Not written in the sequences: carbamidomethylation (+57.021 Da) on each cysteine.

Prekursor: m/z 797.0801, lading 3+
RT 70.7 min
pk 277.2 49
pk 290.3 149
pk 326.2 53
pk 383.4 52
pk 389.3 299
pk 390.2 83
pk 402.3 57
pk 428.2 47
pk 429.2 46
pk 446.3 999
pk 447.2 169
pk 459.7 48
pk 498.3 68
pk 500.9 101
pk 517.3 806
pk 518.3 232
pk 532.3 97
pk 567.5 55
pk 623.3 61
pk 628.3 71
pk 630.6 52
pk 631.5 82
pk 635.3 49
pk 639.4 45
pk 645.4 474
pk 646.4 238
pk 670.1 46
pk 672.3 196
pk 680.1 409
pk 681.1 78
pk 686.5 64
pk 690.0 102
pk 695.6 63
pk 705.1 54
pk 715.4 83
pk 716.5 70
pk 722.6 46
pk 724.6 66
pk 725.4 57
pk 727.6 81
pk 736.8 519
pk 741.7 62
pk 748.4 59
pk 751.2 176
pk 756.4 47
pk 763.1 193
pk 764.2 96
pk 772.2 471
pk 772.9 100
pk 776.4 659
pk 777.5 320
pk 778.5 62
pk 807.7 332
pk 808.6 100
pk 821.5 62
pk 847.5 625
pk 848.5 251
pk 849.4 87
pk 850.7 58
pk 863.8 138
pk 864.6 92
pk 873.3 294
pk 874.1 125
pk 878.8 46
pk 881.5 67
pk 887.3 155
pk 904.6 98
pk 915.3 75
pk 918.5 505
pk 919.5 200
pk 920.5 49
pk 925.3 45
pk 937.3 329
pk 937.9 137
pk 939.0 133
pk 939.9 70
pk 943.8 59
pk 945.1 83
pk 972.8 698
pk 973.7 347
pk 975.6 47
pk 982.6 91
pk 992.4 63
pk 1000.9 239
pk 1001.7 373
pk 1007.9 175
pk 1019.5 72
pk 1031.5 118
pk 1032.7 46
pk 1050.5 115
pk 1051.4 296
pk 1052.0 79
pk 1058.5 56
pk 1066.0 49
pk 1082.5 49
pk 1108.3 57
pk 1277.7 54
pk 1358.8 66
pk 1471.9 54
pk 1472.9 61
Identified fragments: 290.3 (y2 +DR); 389.3 (y3 +V); 446.3 (y4 +G); 517.3 (y5 +A); 645.4 (y6 +Q); 776.4 (y7 +M); 847.5 (y8 +A); 918.5 (y9 +A); 1031.5 (y10 +I); 821.5 (y15 2+); 635.3 (b6); 748.4 (b7 +I); 904.6 (b8 +R); 1019.5 (b9 +D); 1358.8 (b12 +PEL); 680.1 (b12 2+); 1471.9 (b13 +I); 736.8 (b13 2+); 772.2 (b14 2+ +A); 807.7 (b15 2+ +A); 873.3 (b16 2+ +M); 937.3 (b17 2+ +Q); 972.8 (b18 2+ +A); 1000.9 (b19 2+ +G); 1050.5 (b20 2+ +V); 1108.3 (b21 2+ +D); 428.2 (y4-H2O); 727.6 (b13-H2O 2+); 763.1 (b14-H2O 2+); 390.2 (y3 M+1); 447.2 (y4 M+1); 518.3 (y5 M+1); 646.4 (y6 M+1); 777.5 (y7 M+1); 848.5 (y8 M+1); 919.5 (y9 M+1); 1032.7 (y10 M+1); 1472.9 (b13 M+1)
Suggested sequence: ATYADLIRDPELIAAMQAGVDR [99%]
Elemental formula: C103H169N29O34S
Mass error: +3.2 ppm
Cleavages seen: 14 of 21
Precursor neutral mass: 2388.218 Da
Order not shown by the fragments: A1-L6, P10-L12

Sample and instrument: Sampled organism(s): Cutibacterium granulosum DSM 20700. Protease for the digest: trypsin. Which instrument and fragmentation? Orbitrap Fusion Lumos and CID. Low-resolution MS/MS; allow 0.5 m/z on fragment masses.